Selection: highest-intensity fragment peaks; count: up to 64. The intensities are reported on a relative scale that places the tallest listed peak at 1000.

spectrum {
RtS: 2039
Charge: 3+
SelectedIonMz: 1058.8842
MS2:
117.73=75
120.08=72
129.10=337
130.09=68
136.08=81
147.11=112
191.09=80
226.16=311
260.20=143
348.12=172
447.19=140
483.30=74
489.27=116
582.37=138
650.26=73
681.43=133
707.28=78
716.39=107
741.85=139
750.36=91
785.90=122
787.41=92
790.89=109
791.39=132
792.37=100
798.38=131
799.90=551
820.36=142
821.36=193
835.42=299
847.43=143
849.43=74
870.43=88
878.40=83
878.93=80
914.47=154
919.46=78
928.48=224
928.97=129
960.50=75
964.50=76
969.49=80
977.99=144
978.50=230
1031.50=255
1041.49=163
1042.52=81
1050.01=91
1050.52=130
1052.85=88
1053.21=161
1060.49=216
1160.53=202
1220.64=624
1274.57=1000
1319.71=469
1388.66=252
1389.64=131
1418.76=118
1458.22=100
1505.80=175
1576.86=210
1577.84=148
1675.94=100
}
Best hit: SMEVIAREDENPKVASVVYPLMQVNDIK [0.99]
Modifications: none
Monoisotopic mass: 3173.6101 Da
Mass error: +6.5 ppm
Bond coverage: 18 of 27
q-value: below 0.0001
Source protein: Tyrosine--tRNA ligase (tyrS, Q6M0K7)
Location: 141-168
Order taken from the database: S1-E3, I5-R7, E8-D9, P12-K13, Y19-P20, Q23-V24, N25-D26
Peak identities: 147.11 [y1]; 260.20 [y2]; 489.27 [y4]; 716.39 [y6]; 847.43 [y7]; 960.50 [y8]; 1220.64 [y10]; 1319.71 [y11]; 1418.76 [y12]; 1505.80 [y13]; 1576.86 [y14]; 1675.94 [y15]; 348.12 [b3]; 447.19 [b4]; 787.41 [b7]; 1031.50 [b9]; 1160.53 [b10]; 1274.57 [b11]; 750.36 [b13++]; 799.90 [b14++]; 835.42 [b15++]; 878.93 [b16++]; 928.48 [b17++]; 977.99 [b18++]; 1458.22 [b26++]; 129.10 [y1-H2O]; 130.09 [y1-NH3]; 741.85 [b13-NH3++]; 790.89 [b14-H2O++]; 791.39 [b14-NH3++]; 870.43 [b16-NH3++]; 919.46 [b17-H2O++]; 969.49 [b18-NH3++]; 1050.52 [b19-H2O++]; 191.09 [a2]; 1053.21 [precursor-NH3+++]; 226.16 [int PK]; 483.30 [int PKVAS]; 582.37 [int PKVASV]; 136.08 [Y immonium]; 978.50 [b18++ isotope]

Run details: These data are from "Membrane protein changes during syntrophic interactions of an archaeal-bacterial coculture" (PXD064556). Species in the dataset: Nitratidesulfovibrio vulgaris str. Hildenborough and Methanococcus maripaludis S2. The sample: treatment: monoculture; material: whole cells; medium: CCMA medium, anaerobic, 37 °C; time: stationary phase. The enzyme used for digestion was trypsin. Setup: Orbitrap Exploris 480, HCD.